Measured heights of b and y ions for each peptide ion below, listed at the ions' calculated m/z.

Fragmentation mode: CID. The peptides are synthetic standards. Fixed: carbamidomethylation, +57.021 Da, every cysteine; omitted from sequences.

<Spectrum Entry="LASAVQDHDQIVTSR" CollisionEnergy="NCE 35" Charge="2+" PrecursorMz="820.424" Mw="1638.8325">
<productMz>262.151 272.160 343.198 363.199 409.722 411.709 442.266 462.267 478.251 533.252 535.765 570.325 575.351 599.794 639.328 649.328 684.847 685.352 689.852 703.410 728.363 733.368 763.882 937.437 955.496 1065.496 1070.522 1178.580 1198.581 1277.648 1297.650 1368.687 1378.696 1455.719 1465.728</productMz>
<int>4 1 11 17 4 3 11 31 5 2 6 16 23 8 5 44 22 51 21 68 100 5 37 26 70 9 71 31 63 23 14 3 2 2 1</int>
<annotation>"y2" "b3" "b4" "y3" "y7^2" "b8^2" "b5" "y4" "y8^2" "b10^2" "y9^2" "b6" "y5" "y10^2" "b12^2" "y11^2" "y12^2" "b7" "b13^2" "y6" "y13^2" "b14^2" "y14^2" "b9" "y8" "b10" "y9" "b11" "y10" "b12" "y11" "y12" "b13" "y13" "b14"</annotation>
</Spectrum>

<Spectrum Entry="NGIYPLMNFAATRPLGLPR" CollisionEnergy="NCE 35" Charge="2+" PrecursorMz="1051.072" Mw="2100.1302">
<productMz>385.256 442.277 448.219 545.272 555.361 599.856 652.414 656.878 658.356 722.398 773.895 778.940 789.396 808.515 827.466 830.437 903.439 909.563 964.017 965.540 980.600 994.051 1121.545 1192.582 1198.705 1293.630 1312.748 1443.789 1449.731 1546.783 1556.873 1653.926 1659.868 1716.889 1816.989 1829.973 1927.026 1930.073</productMz>
<int>3 8 3 2 3 4 100 11 4 12 5 4 5 7 85 2 6 69 44 17 12 34 7 3 10 2 11 7 51 6 3 25 7 5 4 25 8 2</int>
<annotation>"y3" "y4" "b4" "b5" "y5" "y11^2" "y6" "y12^2" "b6" "y13^2" "b14^2" "y14^2" "b7" "y7" "y15^2" "b15^2" "b8" "y8" "b18^2" "y17^2" "y9" "y18^2" "b10" "b11" "y11" "b12" "y12" "y13" "b13" "b14" "y14" "y15" "b15" "b16" "y16" "b17" "b18" "y17"</annotation>
</Spectrum>

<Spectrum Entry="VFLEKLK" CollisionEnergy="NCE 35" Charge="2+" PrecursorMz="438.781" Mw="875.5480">
<productMz>147.113 247.144 315.713 360.228 388.292 389.247 489.271 517.334 630.419 730.450 777.487</productMz>
<int>4 26 3 3 9 22 4 17 100 2 17</int>
<annotation>"y1" "b2" "y5^2" "b3" "y3" "y6^2" "b4" "y4" "y5" "b6" "y6"</annotation>
</Spectrum>

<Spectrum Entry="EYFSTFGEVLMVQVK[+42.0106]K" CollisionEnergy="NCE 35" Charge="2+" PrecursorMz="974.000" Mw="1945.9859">
<productMz>293.113 317.218 416.287 440.182 527.214 544.345 558.328 586.839 628.261 643.414 660.373 710.897 754.413 774.454 775.330 827.947 832.351 887.538 900.948 909.479 961.394 986.607 1060.462 1115.649 1172.671 1173.546 1304.587 1319.739 1403.655 1420.787 1507.819 1531.714 1630.782 1654.887 1800.888</productMz>
<int>4 23 39 2 27 81 15 3 2 47 2 2 6 85 26 21 11 100 14 19 16 42 19 16 68 65 31 37 52 6 9 19 22 1 14</int>
<annotation>"b2" "y2" "y3" "b3" "b4" "y4" "y9^2" "y10^2" "b5" "y5" "y11^2" "y12^2" "y13^2" "y6" "b6" "y14^2" "b7" "y7" "b15^2" "y15^2" "b8" "y8" "b9" "y9" "y10" "b10" "b11" "y11" "b12" "y12" "y13" "b13" "b14" "y14" "b15"</annotation>
</Spectrum>

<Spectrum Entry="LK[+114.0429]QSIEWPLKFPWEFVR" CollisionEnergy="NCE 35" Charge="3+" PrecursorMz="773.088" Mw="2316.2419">
<productMz>242.648 356.229 368.692 417.219 421.256 484.288 490.753 500.267 548.793 550.298 554.801 571.320 605.335 611.343 659.869 669.382 684.404 736.378 742.917 752.909 791.443 813.446 817.430 833.430 873.972 884.483 917.488 949.004 980.499 981.517 999.526 1022.538 1072.072 1096.579 1102.586 1108.594 1209.663 1221.678 1318.731 1337.758 1484.826 1504.810</productMz>
<int>2 15 2 8 6 12 9 2 2 5 7 5 2 3 44 4 12 14 21 47 2 25 11 63 9 2 33 7 58 100 19 2 3 3 11 13 8 3 12 2 1 2</int>
<annotation>"b3^2" "b2" "y5^2" "y6^2" "y3" "b3" "y7^2" "b7^2" "b8^2" "y4" "y8^2" "b4" "b9^2" "y9^2" "y10^2" "b10^2" "b5" "y5" "b11^2" "y11^2" "b12^2" "b6" "y12^2" "y6" "y13^2" "b13^2" "y14^2" "b14^2" "y7" "y15^2" "b7" "b15^2" "b16^2" "b8" "y16^2" "y8" "b9" "y9" "y10" "b10" "b11" "y11"</annotation>
</Spectrum>

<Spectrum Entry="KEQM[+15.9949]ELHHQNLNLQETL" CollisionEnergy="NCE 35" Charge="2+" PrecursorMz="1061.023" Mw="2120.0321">
<productMz>490.251 603.335 662.281 702.838 717.378 759.860 775.365 816.402 830.462 880.431 912.424 932.455 944.505 995.476 996.976 1049.483 1072.563 1177.542 1209.622 1291.585 1346.681 1404.669 1459.765 1518.712 1631.796</productMz>
<int>8 4 8 4 4 20 32 44 8 64 100 12 88 80 20 20 8 32 64 20 40 40 16 20 24</int>
<annotation>"y4" "y5" "b5" "b11^2" "y6" "b12^2" "b6" "b13^2" "y7" "b14^2" "b7" "y15^2" "y8" "b16^2" "y16^2" "b8" "y9" "b9" "y10" "b10" "y11" "b11" "y12" "b12" "b13"</annotation>
</Spectrum>

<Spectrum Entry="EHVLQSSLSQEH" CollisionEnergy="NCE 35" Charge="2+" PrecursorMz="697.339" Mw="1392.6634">
<productMz>267.109 285.119 347.680 350.667 366.177 391.196 394.183 413.178 458.212 479.261 491.254 500.210 555.283 564.288 607.320 613.294 619.804 632.818 700.326 781.384 787.358 894.468 915.417 981.500 1028.501 1109.559 1127.569 1238.601</productMz>
<int>34 7 1 1 56 2 1 5 2 21 1 53 5 5 27 22 4 20 3 3 100 15 42 6 83 5 49 15</int>
<annotation>"b2" "y2" "b6^2" "y6^2" "b3" "b7^2" "y7^2" "y3" "y8^2" "b4" "b9^2" "y4" "b10^2" "y10^2" "b5" "y5" "b11^2" "y11^2" "y6" "b7" "y7" "b8" "y8" "b9" "y9" "b10" "y10" "b11"</annotation>
</Spectrum>